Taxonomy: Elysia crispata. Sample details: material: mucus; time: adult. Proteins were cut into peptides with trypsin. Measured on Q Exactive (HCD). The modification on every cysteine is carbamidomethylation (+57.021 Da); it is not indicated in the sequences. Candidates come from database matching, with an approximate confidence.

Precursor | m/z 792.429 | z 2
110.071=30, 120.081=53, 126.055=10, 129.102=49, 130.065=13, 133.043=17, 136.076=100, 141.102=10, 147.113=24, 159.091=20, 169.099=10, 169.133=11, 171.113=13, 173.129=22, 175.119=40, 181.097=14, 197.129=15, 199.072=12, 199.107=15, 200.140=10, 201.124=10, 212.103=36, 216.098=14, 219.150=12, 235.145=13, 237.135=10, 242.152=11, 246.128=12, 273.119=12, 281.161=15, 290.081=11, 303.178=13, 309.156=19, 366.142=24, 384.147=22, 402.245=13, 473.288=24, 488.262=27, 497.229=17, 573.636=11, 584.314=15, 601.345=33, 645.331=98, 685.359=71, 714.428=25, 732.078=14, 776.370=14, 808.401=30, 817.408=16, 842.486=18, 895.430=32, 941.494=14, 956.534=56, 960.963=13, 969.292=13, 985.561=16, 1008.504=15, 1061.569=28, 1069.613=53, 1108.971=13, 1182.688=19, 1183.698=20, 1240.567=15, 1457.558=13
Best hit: EGSQLLNQIQAVQR
Match probability: 99%
Modified residues: none
Calculated monoisotopic mass: 1582.8427 Da
Protein match: Ribosomal protein eL8/eL30/eS12/Gadd45 domain-containing protein (RRG08_010673, A0AAE0Z1T3)
Taxon: Elysia crispata
Residues whose order the peaks leave open: E1-Q4
Fragment annotation:
175.12: y1
303.18: y2
402.25: y3
473.29: y4
601.35: y5
714.43: y6
842.49: y7
956.53: y8
1069.61: y9
1182.69: y10
584.31: y5-NH3
384.15: b4-H2O
497.23: b5-H2O
273.12: int GSQ
1183.70: y10+i